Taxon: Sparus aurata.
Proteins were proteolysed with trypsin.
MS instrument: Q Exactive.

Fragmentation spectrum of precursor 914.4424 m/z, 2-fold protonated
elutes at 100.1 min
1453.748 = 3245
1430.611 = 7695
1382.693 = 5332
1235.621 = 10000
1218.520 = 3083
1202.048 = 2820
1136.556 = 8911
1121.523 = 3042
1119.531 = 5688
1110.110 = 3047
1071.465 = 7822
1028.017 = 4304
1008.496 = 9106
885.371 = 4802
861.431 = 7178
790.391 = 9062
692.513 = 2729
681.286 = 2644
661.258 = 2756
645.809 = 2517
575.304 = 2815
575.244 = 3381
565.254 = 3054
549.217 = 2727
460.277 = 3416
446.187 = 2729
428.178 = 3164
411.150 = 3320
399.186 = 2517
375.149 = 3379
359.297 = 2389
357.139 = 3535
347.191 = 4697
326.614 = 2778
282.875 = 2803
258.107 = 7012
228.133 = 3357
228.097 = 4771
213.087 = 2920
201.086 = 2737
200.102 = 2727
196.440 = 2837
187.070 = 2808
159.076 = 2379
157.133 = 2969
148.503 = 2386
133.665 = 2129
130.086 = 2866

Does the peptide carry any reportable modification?
None to report.

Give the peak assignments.
347.19 -> y(3), 460.28 -> y(4), 575.30 -> y(5), 790.39 -> y(7), 861.43 -> y(8), 1008.50 -> y(9), 1136.56 -> y(10), 1235.62 -> y(11), 1382.69 -> y(12), 375.15 -> b(4), 446.19 -> b(5), 130.09 -> y(1)-NH3, 1119.53 -> y(10)-NH3, 228.10 -> b(3)-H2O, 357.14 -> b(4)-H2O, 428.18 -> b(5)-H2O, 575.24 -> b(6)-H2O, 159.08 -> TG internal, 187.07 -> GE internal, 201.09 -> EA internal, 228.13 -> VQ internal, 258.11 -> GEA internal

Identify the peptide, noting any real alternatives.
{"STGEAFVQFASQDIAEK": 0.99}

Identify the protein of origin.
Heterogeneous nuclear ribonucleoprotein H1 (hnrnph1, A0A671U8X9), residues 146 to 162.

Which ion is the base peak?
m/z 1235.621 represents y(11), namely the last 11 residues (VQFASQDIAEK), charge 1+.

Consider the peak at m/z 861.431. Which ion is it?
m/z: 861.431 | Ion: y(8) | Description: the last 8 residues (ASQDIAEK), charge 1+